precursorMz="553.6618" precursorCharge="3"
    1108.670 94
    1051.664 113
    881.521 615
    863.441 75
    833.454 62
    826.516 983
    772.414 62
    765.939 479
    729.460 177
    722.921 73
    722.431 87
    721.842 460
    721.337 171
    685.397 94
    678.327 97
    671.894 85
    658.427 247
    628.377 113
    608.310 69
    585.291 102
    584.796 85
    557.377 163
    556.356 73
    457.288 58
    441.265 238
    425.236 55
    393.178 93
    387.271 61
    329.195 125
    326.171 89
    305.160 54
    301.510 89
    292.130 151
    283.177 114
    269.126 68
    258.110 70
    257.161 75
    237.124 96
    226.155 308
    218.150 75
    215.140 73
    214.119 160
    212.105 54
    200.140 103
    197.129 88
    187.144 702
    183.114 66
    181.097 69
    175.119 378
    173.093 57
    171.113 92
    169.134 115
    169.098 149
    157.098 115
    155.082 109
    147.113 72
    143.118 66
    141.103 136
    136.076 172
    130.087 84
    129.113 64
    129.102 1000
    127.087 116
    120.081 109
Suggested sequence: KSTSFGPKPATGLVLR
Assignment confidence: 0.99
Modifications: none
Share of listed intensity explained: 35%
Cleavages seen: 12 of 15
Assigned peaks: 120.081: imm F; 129.113: imm R; 175.119: y1; 283.177: int. GPK; 292.130: int. SFG; 387.271: y3; 393.178: int. TSFG; 557.377: y5; 608.310: b6; 628.377: y12 2+; 658.427: y6; 671.894: y13 2+; 722.431: y14 2+; 729.460: y7; 765.939: y15 2+; 826.516: y8; 833.454: b8; 1051.664: y10; 1108.670: y11
Further peaks fit a co-eluting peptide: VGGATYQVPVEVKPGR, 3+, precursor 552.98. Ions: 157.098: b2; 214.119: b3; 329.195: y3; 457.288: y4; 556.356: y5; 685.397: y6; 881.521: y8

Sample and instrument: The sample comes from Streptomyces peucetius subsp. caesius. Biomass lysed in SDS buffer, chloroform-methanol precipitation, RapiGest, DTT/iodoacetamide, trypsin digestion, StageTip C18 desalting; nanoLC (HSS T3 C18) on Q Exactive HF, positive DDA, MaxQuant LFQ. Enzyme: trypsin. MS/MS on Q Exactive HF, fragmentation by HCD.